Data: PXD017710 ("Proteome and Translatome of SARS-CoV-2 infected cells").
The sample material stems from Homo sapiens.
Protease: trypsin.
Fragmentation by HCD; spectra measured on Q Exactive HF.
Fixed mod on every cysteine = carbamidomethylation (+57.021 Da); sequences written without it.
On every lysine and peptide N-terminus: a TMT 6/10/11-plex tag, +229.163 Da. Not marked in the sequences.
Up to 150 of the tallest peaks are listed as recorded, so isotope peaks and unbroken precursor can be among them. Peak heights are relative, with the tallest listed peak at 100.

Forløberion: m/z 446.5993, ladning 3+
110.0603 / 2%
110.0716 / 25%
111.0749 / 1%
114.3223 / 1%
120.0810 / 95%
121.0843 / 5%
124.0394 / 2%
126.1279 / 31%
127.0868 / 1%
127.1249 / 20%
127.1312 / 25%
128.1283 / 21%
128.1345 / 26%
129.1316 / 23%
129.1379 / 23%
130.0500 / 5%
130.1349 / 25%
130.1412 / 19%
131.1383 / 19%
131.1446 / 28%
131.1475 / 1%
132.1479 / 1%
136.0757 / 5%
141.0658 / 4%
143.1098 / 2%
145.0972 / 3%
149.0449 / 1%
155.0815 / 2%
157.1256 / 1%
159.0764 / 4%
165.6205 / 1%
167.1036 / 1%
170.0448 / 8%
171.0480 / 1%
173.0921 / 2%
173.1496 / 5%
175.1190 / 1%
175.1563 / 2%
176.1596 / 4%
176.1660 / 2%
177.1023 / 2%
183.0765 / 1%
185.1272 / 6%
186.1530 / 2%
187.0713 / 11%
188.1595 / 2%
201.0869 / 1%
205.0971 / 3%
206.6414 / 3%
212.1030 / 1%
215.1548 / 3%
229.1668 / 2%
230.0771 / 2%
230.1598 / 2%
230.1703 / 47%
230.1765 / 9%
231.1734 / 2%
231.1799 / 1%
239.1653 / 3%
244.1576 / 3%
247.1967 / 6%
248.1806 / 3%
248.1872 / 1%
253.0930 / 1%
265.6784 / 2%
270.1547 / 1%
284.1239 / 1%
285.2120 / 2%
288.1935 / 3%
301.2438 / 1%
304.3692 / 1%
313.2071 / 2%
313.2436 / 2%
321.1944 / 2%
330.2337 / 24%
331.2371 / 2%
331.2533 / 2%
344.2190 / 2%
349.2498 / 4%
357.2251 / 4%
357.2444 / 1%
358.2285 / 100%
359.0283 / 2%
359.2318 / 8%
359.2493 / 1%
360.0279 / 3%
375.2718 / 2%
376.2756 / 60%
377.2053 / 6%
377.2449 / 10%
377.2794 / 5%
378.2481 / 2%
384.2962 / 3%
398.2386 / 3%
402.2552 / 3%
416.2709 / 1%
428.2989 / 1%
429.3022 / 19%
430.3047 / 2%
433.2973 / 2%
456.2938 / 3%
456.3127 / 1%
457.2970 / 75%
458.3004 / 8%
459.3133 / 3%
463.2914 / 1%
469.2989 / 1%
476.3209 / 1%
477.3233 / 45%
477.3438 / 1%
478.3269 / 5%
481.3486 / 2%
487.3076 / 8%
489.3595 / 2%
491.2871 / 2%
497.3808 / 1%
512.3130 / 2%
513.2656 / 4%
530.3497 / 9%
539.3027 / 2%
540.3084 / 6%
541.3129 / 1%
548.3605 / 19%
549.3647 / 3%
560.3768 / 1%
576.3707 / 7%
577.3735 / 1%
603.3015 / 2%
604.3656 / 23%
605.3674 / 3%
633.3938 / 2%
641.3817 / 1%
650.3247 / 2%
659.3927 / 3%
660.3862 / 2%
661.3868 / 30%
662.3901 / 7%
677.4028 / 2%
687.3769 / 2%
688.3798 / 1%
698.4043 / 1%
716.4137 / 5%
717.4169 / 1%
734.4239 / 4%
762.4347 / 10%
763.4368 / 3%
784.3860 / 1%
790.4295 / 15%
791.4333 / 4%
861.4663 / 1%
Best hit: QVFGEATK - near certain
Calculated monoisotopic mass: 1336.7756 Da | Precursor error: +0.3 ppm | Matched intensity: 80% | Cleavages seen: 7 of 7 | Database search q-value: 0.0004 | From protein: Cathepsin D (CTSD, P07339) | Position in protein: 177-184 | Species: Homo sapiens | Measured neutral mass: 1336.776 Da
Annotated peaks: y1 (376.2756), y2 (477.3233), y2²⁺ (239.1653), y3 (548.3605), y4 (677.4028), y5 (734.4239), b1 (358.2285), b2 (457.2970), b3 (604.3656), b4 (661.3868), b5 (790.4295), b6 (861.4663), y1-NH3 (359.2493), y2-H2O (459.3133), y2-H2O²⁺ (230.1598), y3-H2O (530.3497), y3-H2O²⁺ (265.6784), y4-H2O (659.3927), y5-H2O (716.4137), a1 (330.2337), a2 (429.3022), a3 (576.3707), a4 (633.3938), a5 (762.4347), int AT-CO (145.0972), int AT-H2O (155.0815), int GE-CO (159.0764), int AT (173.0921), int FG-CO (177.1023), int EA-H2O (183.0765), int GE (187.0713), int EA (201.0869), int FG (205.0971), immonium F (120.0810), intact tag (230.1703), reporter ion (126.1279), reporter ion (127.1249), reporter ion (127.1312), reporter ion (128.1283), reporter ion (128.1345), reporter ion (129.1316), reporter ion (129.1379), reporter ion (130.1349), reporter ion (130.1412), reporter ion (131.1383), reporter ion (131.1446), reporter ion (131.1475), immonium F 13C (121.0843), reporter ion 13C (132.1479), intact tag 13C (231.1734), a1 13C (331.2371), b1 13C (359.2318), y1 13C (377.2794), a2 13C (430.3047), b2 13C (458.3004), y2 13C (478.3269), y3 13C (549.3647), a3 13C (577.3735), b3 13C (605.3674), b4 13C (662.3901), y5-H2O 13C (717.4169), a5 13C (763.4368), b5 13C (791.4333)